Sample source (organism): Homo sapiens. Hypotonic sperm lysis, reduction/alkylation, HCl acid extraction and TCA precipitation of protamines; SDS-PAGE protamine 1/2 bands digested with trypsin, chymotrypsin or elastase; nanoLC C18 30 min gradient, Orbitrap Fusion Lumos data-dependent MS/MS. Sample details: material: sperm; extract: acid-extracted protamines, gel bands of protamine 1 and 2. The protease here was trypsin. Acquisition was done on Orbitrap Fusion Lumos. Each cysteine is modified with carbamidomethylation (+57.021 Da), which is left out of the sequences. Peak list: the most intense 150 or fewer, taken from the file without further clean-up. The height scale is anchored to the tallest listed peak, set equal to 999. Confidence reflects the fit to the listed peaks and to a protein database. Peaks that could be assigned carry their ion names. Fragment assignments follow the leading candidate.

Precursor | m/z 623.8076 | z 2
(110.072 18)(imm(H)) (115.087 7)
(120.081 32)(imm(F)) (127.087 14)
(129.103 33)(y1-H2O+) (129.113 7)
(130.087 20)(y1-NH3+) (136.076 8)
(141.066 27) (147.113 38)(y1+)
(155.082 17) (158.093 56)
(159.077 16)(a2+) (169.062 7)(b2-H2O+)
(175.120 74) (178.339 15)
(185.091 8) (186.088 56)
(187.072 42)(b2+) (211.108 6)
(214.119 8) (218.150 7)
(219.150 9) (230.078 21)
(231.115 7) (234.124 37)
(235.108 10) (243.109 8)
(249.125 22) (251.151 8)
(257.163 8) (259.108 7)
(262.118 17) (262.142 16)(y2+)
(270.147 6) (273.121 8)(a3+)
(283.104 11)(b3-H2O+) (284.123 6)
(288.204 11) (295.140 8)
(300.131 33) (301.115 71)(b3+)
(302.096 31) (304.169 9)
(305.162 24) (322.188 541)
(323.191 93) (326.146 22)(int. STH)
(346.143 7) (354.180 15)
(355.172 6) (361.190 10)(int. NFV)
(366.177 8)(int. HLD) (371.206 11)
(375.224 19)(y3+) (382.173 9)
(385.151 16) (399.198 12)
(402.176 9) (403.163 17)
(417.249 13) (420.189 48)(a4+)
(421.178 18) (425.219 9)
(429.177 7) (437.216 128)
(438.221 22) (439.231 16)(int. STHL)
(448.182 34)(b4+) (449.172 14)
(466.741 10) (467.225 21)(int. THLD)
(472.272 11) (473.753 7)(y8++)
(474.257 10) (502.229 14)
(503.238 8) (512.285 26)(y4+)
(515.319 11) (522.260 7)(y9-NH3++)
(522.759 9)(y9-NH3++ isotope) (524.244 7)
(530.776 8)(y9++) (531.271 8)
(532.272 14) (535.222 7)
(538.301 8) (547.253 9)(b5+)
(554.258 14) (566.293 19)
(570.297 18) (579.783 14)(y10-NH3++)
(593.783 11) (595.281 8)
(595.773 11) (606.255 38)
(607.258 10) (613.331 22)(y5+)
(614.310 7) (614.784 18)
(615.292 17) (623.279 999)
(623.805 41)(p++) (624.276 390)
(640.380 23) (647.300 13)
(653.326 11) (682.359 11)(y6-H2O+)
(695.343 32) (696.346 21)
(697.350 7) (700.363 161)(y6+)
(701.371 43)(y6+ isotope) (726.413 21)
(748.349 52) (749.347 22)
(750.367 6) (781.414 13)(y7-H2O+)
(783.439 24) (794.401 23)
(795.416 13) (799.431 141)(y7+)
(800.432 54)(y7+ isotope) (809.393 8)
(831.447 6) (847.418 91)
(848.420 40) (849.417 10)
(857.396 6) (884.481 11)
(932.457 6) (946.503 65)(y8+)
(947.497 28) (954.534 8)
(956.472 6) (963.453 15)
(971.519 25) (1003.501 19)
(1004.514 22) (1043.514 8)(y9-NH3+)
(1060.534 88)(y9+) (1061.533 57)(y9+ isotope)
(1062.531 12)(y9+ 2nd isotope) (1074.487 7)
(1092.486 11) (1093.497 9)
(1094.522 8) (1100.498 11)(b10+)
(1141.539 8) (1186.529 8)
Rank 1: ADNFVSTHLDK [very high, 99%]
Modified residues: none
Molecular formula: C54H83N15O19
Explained intensity: 25%
Bonds covered: 9 of 10
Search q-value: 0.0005
Protein's organism: Homo sapiens
Neutral mass: 1245.601 Da
Order taken from the database: A1-D2